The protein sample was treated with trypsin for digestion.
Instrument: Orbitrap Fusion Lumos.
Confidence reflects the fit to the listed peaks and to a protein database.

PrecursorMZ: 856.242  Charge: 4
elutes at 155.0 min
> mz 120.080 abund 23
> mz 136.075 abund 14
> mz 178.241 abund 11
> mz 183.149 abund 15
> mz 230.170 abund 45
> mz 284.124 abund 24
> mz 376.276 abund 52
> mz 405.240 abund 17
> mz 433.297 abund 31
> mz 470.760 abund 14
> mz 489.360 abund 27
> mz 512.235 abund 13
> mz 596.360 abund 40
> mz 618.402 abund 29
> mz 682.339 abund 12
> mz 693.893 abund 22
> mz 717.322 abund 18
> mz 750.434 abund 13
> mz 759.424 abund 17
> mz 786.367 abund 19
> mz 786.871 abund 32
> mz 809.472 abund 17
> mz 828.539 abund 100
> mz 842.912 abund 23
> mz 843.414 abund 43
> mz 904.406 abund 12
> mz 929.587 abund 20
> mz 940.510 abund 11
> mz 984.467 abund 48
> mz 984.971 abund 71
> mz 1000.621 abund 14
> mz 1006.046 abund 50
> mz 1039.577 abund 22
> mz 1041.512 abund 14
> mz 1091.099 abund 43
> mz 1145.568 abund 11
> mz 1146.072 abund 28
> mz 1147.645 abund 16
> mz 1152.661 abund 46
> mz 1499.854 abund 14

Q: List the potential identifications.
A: (+229.16)-LHITDMVLPHLPGLEDLGIQATPLELK(+229.16) (99%)

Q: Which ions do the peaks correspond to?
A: y(5)+ (828.539); y(1)+ (376.276); b(16)++ (1006.046); b(8)+ (1152.661); whole tag (230.170); b(18)++ (1091.099); y(3)+ (618.402); y(2)+ (489.360); b(7)+ (1039.577); b(10)++ (693.893); y(6)+ (929.587); b(5)++ (405.240); b(5)+ (809.472); b(19)++ (1147.645); y(7)+ (1000.621); b(11)+ (1499.854); b(6)++ (470.760); PGLED internal (512.235); b(11)++ (750.434); b(6)+ (940.510)

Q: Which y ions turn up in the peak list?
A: y1, y2, y3, y5, y6 and y7.

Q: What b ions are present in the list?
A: b5, b6, b7, b8, b10, b11, b16, b18 and b19.

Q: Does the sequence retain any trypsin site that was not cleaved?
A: None.

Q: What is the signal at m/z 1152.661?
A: The peak at m/z 1152.661 comes from b(8)+, that is, the first 8 residues (LHITDMVL), charge 1+.